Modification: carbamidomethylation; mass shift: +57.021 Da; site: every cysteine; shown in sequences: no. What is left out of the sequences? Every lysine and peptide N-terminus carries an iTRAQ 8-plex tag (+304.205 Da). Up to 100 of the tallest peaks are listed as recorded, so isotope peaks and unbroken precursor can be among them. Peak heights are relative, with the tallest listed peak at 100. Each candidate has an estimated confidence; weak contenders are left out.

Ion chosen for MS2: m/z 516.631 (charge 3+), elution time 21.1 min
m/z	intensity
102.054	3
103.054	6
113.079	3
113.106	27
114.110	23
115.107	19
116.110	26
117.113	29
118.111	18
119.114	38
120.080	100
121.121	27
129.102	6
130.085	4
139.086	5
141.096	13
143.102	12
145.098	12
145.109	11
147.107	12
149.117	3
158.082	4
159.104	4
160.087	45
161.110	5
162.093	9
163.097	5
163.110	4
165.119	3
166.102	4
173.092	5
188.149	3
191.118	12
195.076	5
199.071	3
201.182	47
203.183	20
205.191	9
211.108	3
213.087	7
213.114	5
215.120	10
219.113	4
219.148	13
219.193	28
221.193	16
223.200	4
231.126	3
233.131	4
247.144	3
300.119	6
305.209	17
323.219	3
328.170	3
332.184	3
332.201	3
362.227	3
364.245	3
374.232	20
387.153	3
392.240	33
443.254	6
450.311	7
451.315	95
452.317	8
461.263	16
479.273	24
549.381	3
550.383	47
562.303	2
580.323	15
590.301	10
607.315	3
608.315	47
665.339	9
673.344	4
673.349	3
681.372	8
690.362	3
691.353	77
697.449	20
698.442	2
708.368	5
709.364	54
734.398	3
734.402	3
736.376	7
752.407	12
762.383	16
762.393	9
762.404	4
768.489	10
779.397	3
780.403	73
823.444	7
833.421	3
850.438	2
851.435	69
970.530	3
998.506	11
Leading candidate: SSETAAFVK [firm]
Chemical formula: C55[13C]14H114N16[15N]2O21; Monoisotopic mass: 1546.8816 Da; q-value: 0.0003; Source protein: Retinoid-inducible serine carboxypeptidase (Scpep1, Q920A5); Observed mass: 1546.871 Da; Residues the ladder does not order: none
Peak assignments: {"451.32": "y1", "550.38": "y2", "697.45": "y3", "768.49": "y4", "392.24": "b1", "479.27": "b2", "608.32": "b3", "709.36": "b4", "780.40": "b5", "851.44": "b6", "998.51": "b7", "461.26": "b2-H2O", "590.30": "b3-H2O", "691.35": "b4-H2O", "762.39": "b5-H2O", "833.42": "b6-H2O", "364.25": "a1", "580.32": "a3", "681.37": "a4", "752.41": "a5", "823.44": "a6", "145.10": "internal TA-CO", "173.09": "internal TA", "191.12": "internal AF-CO", "219.11": "internal AF", "219.15": "internal FV-CO", "247.14": "internal FV", "102.05": "immonium E", "305.21": "whole tag", "113.11": "tag reporter", "114.11": "tag reporter", "115.11": "tag reporter", "116.11": "tag reporter", "117.11": "tag reporter", "118.11": "tag reporter", "119.11": "tag reporter", "121.12": "tag reporter", "452.32": "y1 M+1"}

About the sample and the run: The sample material stems from Mus musculus. Cell pellets after 24 h inhibitor or DMSO treatment; tryptic digestion, iTRAQ 8-plex labelling, peptide fractionation, LC-MS/MS on TripleTOF 5600, quantification with ProteinPilot. Sample conditions: material: cultured fibroblast cells; time: 24 h treatment; medium: DMEM with 10% fetal bovine serum; mixed in run: normal NIH-3T3 and Ras-transformed NIH-3T3 cells treated with vehicle (DMSO), geldanamycin, PU-H71 or pochoxime A. The peptides come from proteins digested with trypsin. MS used: TripleTOF 5600.